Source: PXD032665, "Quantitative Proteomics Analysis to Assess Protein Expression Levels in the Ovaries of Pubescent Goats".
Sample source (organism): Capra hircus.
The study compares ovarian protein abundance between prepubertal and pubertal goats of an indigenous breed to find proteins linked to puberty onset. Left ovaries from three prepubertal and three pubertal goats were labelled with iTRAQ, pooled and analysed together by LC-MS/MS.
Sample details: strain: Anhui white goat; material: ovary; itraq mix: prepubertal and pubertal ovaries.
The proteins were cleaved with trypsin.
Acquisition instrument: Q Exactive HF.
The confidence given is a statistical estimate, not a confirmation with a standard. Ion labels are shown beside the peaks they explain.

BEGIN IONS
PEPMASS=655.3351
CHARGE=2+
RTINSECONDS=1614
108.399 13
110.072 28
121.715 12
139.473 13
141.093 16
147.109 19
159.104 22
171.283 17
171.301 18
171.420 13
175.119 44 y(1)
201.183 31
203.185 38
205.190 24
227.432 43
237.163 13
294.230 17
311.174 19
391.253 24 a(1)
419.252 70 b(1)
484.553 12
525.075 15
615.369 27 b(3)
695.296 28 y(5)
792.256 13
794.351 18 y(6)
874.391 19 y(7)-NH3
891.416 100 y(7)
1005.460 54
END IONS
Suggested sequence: [iTRAQ8plex]-NPVSQC[Propionamide]MR (weak)